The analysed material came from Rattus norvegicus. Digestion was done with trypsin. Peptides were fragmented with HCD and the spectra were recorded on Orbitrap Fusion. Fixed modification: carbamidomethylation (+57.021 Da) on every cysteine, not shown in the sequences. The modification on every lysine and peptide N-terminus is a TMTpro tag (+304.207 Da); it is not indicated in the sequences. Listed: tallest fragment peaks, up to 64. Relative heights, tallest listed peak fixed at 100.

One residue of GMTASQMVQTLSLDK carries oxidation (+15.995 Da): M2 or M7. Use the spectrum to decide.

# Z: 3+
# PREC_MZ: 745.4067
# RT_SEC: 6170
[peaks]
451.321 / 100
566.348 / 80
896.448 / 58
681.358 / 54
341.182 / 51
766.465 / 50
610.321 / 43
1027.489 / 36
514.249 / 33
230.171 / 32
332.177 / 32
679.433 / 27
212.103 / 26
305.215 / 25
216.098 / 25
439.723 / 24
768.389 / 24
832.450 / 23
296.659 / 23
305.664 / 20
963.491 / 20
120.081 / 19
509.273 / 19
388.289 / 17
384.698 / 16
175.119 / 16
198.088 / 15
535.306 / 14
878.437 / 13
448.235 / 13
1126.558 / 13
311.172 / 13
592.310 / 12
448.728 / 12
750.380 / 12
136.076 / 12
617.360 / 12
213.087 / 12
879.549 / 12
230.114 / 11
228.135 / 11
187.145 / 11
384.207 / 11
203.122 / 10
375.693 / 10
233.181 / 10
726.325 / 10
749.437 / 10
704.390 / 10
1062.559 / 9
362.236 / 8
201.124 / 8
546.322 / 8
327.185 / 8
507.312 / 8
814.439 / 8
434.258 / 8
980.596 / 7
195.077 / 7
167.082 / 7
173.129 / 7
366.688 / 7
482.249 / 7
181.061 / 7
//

The modification must be on M2, not on M7, to fit b3 at 610.321, b4 at 681.358 and b6 at 896.448. M2 is the modified position, so the peptide reads GM[Oxidation]TASQMVQTLSLDK.

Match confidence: 99%
Peak labels: 451.321 = y1 | 566.348 = y2 | 896.448 = b6 | 681.358 = b4 | 766.465 = y4 | 610.321 = b3 | 1027.489 = b7 | 679.433 = y3 | 212.103 = internal-QT-H2O | 305.215 = tag ion | 216.098 = internal-SQ | 768.389 = b5 | 832.450 = b6-CH4SO | 963.491 = b7-CH4SO | 509.273 = b2 | 198.088 = internal-SQ-H2O | 878.437 = b6-H2O | 1126.558 = b8 | 592.310 = b3-H2O | 750.380 = b5-H2O | 617.360 = b4-CH4SO | 879.549 = y5 | 230.114 = internal-QT | 228.135 = internal-VQ | 749.437 = y4-NH3 | 704.390 = b5-CH4SO | 1062.559 = b8-CH4SO | 362.236 = b1 | 201.124 = internal-LS | 546.322 = y7-NH3^2 | 980.596 = y6 | 173.129 = internal-LS-CO